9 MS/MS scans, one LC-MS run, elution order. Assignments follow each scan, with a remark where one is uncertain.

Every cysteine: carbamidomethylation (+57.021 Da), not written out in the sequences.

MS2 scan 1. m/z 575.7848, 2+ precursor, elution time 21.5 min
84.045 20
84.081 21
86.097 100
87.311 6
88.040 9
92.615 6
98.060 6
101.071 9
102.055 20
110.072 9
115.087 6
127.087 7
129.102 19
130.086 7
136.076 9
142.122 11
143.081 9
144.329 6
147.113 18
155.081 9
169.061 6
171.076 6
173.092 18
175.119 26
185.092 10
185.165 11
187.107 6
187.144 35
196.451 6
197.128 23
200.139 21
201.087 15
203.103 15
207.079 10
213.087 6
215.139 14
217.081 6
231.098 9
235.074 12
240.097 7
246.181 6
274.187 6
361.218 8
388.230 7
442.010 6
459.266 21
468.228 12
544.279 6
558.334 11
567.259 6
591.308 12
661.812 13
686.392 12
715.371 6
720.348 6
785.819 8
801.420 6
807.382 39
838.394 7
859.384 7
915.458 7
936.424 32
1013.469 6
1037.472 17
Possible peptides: {"ITESETEVSR": "99%"}
Molecular formula: C46H79N13O21
Monoisotopic mass: 1149.5513 Da
Taxon: Sparus aurata
Order not fixed by the main ion series: T6-E7, V8-S9
Explained peaks: 175.119 y1, 361.218 y3, 591.308 y5, 720.348 y6, 807.382 y7, 936.424 y8, 1037.472 y9, 215.139 b2, 197.128 b2-H2O, 187.144 a2, 84.045 imm. E-H2O, 86.097 imm. L/I, 102.055 imm. E

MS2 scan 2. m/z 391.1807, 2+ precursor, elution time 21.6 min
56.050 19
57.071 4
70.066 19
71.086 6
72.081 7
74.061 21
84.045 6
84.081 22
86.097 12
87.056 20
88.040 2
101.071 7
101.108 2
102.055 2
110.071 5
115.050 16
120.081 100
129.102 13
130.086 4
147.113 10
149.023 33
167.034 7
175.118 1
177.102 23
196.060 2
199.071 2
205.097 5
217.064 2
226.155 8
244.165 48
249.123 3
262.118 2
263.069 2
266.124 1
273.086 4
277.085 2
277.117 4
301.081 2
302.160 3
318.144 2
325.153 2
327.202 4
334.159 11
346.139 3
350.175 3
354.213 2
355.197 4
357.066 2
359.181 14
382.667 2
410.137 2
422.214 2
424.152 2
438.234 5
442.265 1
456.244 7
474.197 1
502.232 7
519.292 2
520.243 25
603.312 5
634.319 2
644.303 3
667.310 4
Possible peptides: {"GGFEM[Oxidation]PK": "90%"}
Molecular formula: C34H52N8O11S
Monoisotopic mass: 780.3476 Da
Taxon: Sparus aurata
Order not fixed by the main ion series: E4-M5
Explained peaks: 147.113 y1, 244.165 y2, 520.243 y4, 667.310 y5, 334.159 y5++, 115.050 b2, 262.118 b3, 129.102 y1-H2O, 130.086 y1-NH3, 226.155 y2-H2O, 327.202 y3-CH4SO, 456.244 y4-CH4SO, 502.232 y4-H2O, 603.312 y5-CH4SO, 302.160 y5-CH4SO++, 325.153 y5-H2O++, 474.197 b5-CH4SO, 87.056 a2, 359.181 parent-CH4SO++, 382.667 parent-NH3++, 177.102 int. GF-CO, 205.097 int. GF, 249.123 int. FE-CO, 277.085 int. EM[Oxidation], 277.117 int. FE, 424.152 int. FEM[Oxidation], 70.066 imm. P, 84.045 imm. E-H2O, 84.081 imm. K-NH3, 101.108 imm. K, 102.055 imm. E, 120.081 imm. F

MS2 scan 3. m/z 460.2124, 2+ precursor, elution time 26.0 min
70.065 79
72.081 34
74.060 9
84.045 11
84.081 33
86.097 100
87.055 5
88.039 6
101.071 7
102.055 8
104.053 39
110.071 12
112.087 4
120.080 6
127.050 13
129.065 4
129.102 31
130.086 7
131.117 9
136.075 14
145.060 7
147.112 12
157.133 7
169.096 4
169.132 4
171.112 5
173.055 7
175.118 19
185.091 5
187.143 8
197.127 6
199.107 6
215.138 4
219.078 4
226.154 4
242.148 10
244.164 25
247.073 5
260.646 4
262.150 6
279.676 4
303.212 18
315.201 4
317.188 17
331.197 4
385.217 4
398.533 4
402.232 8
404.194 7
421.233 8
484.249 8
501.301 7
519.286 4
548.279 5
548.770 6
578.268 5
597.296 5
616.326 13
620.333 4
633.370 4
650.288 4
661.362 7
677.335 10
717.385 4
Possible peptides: {"GDMDVSAPK": "99%"}
Molecular formula: C37H62N10O15S
Monoisotopic mass: 918.4117 Da
Taxon: Sparus aurata
Order not fixed by the main ion series: G1-D2
Explained peaks: 147.112 y1, 244.164 y2, 315.201 y3, 402.232 y4, 501.301 y5, 616.326 y6, 173.055 b2, 129.102 y1-H2O, 130.086 y1-NH3, 226.154 y2-H2O, 242.148 y5-H2O++, 145.060 a2, 70.065 imm. P, 72.081 imm. V, 84.081 imm. K-NH3, 88.039 imm. D, 104.053 imm. M

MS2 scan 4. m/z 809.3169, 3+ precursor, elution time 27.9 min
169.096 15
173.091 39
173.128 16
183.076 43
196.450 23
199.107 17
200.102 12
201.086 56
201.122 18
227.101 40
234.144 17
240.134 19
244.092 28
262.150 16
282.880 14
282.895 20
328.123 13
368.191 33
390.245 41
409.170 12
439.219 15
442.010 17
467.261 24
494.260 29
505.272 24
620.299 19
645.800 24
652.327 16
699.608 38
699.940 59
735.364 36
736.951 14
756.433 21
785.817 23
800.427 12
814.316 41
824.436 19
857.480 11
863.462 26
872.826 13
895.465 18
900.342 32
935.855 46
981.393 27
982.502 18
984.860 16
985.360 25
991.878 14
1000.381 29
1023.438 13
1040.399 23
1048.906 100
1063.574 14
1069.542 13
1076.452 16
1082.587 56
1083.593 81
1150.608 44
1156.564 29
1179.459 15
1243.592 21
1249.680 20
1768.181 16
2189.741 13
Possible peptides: {"EAEPEAGDDREMDMDDDDSRK": "99%"}
Molecular formula: C92H144N28O45S2
Monoisotopic mass: 2424.9282 Da
Taxon: Sparus aurata
Order not fixed by the main ion series: E1-A2, G7-D8, D9-D13, M14-D16, S19-K21
Explained peaks: 390.245 y3, 505.272 y4, 620.299 y5, 981.393 y8, 814.316 y13++, 900.342 y15++, 935.855 y16++, 1000.381 y17++, 1048.906 y18++, 699.608 y18+++, 201.086 b2, 1040.399 y18-NH3++, 183.076 b2-H2O, 409.170 b4-H2O, 173.091 a2, 244.092 int. AGD, 699.940 y18+++ isotope

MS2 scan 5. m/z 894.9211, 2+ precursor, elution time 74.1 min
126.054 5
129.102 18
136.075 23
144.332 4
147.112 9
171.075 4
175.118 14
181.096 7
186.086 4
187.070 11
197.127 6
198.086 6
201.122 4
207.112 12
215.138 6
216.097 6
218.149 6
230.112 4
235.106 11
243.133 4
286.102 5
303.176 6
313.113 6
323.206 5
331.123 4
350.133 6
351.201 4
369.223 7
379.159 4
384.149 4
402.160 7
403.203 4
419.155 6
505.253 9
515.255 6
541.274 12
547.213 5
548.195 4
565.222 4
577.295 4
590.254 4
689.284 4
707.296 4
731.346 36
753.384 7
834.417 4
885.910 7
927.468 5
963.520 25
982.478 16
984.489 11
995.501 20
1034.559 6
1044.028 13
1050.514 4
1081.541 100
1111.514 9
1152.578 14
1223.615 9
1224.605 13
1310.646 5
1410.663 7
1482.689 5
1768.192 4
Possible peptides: {"QSYGELEGTYNSELAK": "90%"}
Molecular formula: C77H117N19O30
Monoisotopic mass: 1787.8214 Da
Taxon: Sparus aurata
Order not fixed by the main ion series: Q1-S2, G4-E5, G8-L14
Explained peaks: 147.112 y1, 218.149 y2, 982.478 y9, 1111.514 y10, 1224.605 y11, 1410.663 y13, 216.097 b2, 379.159 b3, 565.222 b5, 129.102 y1-H2O, 201.122 y2-NH3, 198.086 b2-H2O, 419.155 b4-NH3, 547.213 b5-H2O, 548.195 b5-NH3, 885.910 parent-H2O++, 313.113 int. NSE-H2O, 331.123 int. NSE, 350.133 int. YGE, 136.075 imm. Y

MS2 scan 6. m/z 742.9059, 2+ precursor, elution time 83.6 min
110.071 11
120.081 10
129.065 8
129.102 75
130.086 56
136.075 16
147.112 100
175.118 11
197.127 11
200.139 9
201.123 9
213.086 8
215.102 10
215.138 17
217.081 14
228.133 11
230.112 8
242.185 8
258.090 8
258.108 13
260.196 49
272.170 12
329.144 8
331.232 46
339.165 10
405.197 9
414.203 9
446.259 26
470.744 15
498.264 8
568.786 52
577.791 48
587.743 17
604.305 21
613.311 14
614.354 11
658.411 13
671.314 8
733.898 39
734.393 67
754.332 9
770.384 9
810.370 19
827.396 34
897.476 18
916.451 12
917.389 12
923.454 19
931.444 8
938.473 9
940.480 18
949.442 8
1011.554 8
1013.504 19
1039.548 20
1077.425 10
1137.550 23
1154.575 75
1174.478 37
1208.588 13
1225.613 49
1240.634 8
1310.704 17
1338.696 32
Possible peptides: {"QEALRNDLVDALK": "99%"}
Molecular formula: C63H109N19O22
Monoisotopic mass: 1483.7995 Da
Taxon: Sparus aurata
Order not fixed by the main ion series: Q1-E2, L4-D7
Explained peaks: 147.112 y1, 260.196 y2, 331.232 y3, 446.259 y4, 658.411 y6, 614.354 y11++, 258.108 b2, 329.144 b3, 827.396 b7, 414.203 b7++, 940.480 b8, 470.744 b8++, 1039.548 b9, 1154.575 b10, 577.791 b10++, 1225.613 b11, 613.311 b11++, 1338.696 b12, 129.102 y1-H2O, 130.086 y1-NH3, 242.185 y2-H2O, 810.370 b7-NH3, 405.197 b7-H2O++, 923.454 b8-NH3, 1137.550 b10-NH3, 568.786 b10-H2O++, 1208.588 b11-NH3, 604.305 b11-H2O++, 230.112 a2, 1011.554 a9, 1310.704 a12, 733.898 parent-H2O++, 734.393 parent-NH3++, 215.102 int. VD

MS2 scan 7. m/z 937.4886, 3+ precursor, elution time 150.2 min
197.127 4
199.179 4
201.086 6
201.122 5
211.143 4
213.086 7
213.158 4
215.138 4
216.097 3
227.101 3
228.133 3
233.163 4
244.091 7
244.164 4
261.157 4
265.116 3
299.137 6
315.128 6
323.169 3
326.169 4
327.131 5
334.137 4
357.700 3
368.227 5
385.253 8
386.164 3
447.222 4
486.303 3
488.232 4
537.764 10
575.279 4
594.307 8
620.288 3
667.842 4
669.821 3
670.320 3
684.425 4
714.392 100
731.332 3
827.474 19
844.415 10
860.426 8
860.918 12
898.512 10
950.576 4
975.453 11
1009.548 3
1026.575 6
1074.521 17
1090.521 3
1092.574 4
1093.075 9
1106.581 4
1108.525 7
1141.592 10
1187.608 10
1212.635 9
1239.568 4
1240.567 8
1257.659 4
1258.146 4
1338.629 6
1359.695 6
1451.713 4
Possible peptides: {"YTPPGAGSYTIMVLFADQAIPMTPIR": "90%"}
Molecular formula: C129H200N30O36S2
Monoisotopic mass: 2809.4183 Da
Taxon: Sparus aurata
Order not fixed by the main ion series: Y1-T2, P3-S8, Y9-I11, P21-M22, P24-R26
Explained peaks: 385.253 y3, 486.303 y4, 714.392 y6, 357.700 y6++, 827.474 y7, 898.512 y8, 1026.575 y9, 1141.592 y10, 1212.635 y11, 1359.695 y12, 265.116 b2, 731.332 b8, 1108.525 b11, 1239.568 b12, 1338.629 b13, 1451.713 b14, 368.227 y3-NH3, 1009.548 y9-NH3, 1090.521 b11-H2O, 197.127 int. TI-H2O, 211.143 int. IP, 213.158 int. VL, 215.138 int. TI, 216.097 int. AGS, 233.163 int. LF-CO, 244.091 int. DQ, 261.157 int. LF, 315.128 int. ADQ, 323.169 int. PPGA, 334.137 int. FAD, 386.164 int. ADQA, 447.222 int. LFAD

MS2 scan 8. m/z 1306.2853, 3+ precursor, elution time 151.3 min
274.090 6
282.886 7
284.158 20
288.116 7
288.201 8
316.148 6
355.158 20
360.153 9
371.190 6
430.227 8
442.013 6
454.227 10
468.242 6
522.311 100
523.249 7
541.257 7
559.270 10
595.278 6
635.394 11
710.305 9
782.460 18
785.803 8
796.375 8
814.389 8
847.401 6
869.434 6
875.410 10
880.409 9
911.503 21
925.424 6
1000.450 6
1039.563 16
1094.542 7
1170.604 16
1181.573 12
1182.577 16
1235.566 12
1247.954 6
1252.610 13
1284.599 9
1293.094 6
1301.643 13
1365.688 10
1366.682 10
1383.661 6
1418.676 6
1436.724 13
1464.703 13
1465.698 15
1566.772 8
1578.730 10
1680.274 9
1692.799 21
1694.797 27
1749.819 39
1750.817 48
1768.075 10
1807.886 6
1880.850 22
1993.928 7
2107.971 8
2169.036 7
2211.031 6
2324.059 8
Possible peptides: {"STLQETTAEGMQTTLNTNLMGPM[Oxidation]YM[Oxidation]TQEFLPHLR": "70%", "STLQETTAEGMQTTLNTNLM[Oxidation]GPMYM[Oxidation]TQEFLPHLR": "10%", "STLQETTAEGMQTTLNTNLM[Oxidation]GPM[Oxidation]YMTQEFLPHLR": "5%"}
Explained peaks under the best match: 288.201 y2, 522.311 y4, 635.394 y5, 782.460 y6, 911.503 y7, 1039.563 y8, 1694.797 y13, 2211.031 y18, 1578.730 y27++, 430.227 b4, 559.270 b5, 284.158 b3-H2O, 541.257 b5-H2O, 814.389 b8-H2O, 1000.450 b10-H2O, 371.190 int. LQE

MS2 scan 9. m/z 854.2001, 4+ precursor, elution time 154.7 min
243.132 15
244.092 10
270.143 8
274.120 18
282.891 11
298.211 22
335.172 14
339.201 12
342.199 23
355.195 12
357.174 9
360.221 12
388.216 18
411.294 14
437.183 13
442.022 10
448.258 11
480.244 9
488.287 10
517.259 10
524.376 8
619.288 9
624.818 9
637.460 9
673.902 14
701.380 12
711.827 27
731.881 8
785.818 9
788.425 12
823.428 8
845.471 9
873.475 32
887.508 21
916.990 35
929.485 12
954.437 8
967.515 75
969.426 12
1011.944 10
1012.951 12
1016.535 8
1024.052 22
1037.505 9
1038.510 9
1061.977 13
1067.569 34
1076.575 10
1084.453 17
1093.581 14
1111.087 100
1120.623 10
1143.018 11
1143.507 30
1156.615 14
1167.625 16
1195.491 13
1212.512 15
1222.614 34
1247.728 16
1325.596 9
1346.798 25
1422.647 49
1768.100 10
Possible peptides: {"ILALILLAHSSDVLENAFAPLQDDQYDLGMK": "90%"}
Molecular formula: C154H245N37O48S
Monoisotopic mass: 3412.7588 Da
Taxon: Sparus aurata
Order not fixed by the main ion series: I1-A3, L7-D12, L14-A17, F18-A19, D24-D27, G29-K31
Explained peaks: 335.172 y3, 448.258 y4, 969.426 y8, 1084.453 y9, 1212.512 y10, 1325.596 y11, 1422.647 y12, 711.827 y12++, 298.211 b3, 411.294 b4, 524.376 b5, 637.460 b6, 1247.728 b12, 1346.798 b13, 673.902 b13++, 887.508 b17++, 1195.491 y10-NH3, 339.201 int. PLQ, 342.199 int. VLE, 357.174 int. LEN

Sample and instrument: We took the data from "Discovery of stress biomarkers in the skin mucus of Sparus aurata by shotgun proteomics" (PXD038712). Derived from Sparus aurata. Sample details: material: skin mucus; treatment: hypoxia. Proteolysis was carried out with trypsin. MS/MS acquired on Q Exactive.